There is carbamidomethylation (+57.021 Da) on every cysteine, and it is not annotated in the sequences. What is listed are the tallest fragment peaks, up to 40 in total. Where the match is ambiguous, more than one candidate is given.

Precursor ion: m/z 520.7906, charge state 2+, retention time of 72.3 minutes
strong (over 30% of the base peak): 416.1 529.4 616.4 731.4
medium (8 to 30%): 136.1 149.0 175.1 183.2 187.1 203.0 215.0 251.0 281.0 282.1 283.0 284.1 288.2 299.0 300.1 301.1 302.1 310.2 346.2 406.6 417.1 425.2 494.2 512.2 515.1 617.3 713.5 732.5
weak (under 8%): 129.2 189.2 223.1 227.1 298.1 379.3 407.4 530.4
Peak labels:
175.1 → y1
183.2 → a2
288.2 → y2
310.2 → b3
416.1 → y3
417.1 → y3 13C
425.2 → b4
494.2 → b5-H2O
529.4 → y4
530.4 → y4 13C
616.4 → y5
617.3 → y5 13C
731.4 → y6
732.5 → y6 13C
Proposed sequence: [Gln->pyro-Glu]-QVVDSLQLR
Certainty: 99%
Alternatives: none
Modifications: cyclisation to pyroglutamate on the N-terminus
Matched intensity: 57%
Cleavages seen: 6 of 8
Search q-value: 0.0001
Order not shown by the fragments: Q1-V3

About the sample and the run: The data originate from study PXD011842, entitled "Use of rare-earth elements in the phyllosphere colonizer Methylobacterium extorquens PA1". The material is from Methylorubrum extorquens PA1. Sample details: strain: PA1; material: bacterial cells; setting: in planta (Arabidopsis thaliana phyllosphere). Cleavage enzyme: trypsin. Mass spectrometer: Orbitrap Fusion. Fragmentation method: HCD. Fragment tolerance: 0.5 m/z.